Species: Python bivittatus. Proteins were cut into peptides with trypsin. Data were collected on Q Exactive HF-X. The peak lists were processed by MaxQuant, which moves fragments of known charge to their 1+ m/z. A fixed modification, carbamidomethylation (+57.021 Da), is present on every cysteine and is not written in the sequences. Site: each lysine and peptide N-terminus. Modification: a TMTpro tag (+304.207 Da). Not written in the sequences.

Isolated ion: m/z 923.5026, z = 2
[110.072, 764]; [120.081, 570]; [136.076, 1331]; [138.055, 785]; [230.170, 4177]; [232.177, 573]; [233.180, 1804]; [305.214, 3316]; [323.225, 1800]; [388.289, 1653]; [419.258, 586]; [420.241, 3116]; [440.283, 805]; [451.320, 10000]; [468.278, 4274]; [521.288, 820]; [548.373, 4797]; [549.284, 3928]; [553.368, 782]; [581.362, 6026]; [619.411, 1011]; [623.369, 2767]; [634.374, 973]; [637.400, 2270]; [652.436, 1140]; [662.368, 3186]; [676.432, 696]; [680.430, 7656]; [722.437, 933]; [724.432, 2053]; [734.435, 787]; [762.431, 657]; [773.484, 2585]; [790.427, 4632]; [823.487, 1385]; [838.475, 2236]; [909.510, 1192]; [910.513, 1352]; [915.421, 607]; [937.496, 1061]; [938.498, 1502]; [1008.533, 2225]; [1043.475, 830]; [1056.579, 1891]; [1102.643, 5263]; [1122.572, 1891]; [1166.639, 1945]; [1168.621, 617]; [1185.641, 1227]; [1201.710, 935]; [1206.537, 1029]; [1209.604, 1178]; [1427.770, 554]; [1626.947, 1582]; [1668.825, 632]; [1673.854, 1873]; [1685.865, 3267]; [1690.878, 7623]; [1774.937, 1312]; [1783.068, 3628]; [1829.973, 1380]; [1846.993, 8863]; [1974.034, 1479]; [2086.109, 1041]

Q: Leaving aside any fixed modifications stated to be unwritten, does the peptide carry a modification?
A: No, none to report.

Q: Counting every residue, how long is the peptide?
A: 10 residues long.

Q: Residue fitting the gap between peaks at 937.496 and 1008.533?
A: Between the peaks lies a gap of 71.037, matching alanine (A), for which the residue mass is 71.037.

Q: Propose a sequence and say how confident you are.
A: DEIQFANSWK [almost certain]

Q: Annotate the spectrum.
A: 120.081 = immonium F; 305.214 = intact tag; 420.241 = b1+; 451.320 = y1+; 521.288 = a2+; 549.284 = b2+; 634.374 = a3+; 637.400 = y2+; 662.368 = b3+; 724.432 = y3+; 762.431 = a4+; 790.427 = b4+; 838.475 = y4+; 909.510 = y5+; 910.513 = y5+ isotope; 937.496 = b5+; 1008.533 = b6+; 1056.579 = y6+; 1122.572 = b7+; 1209.604 = b8+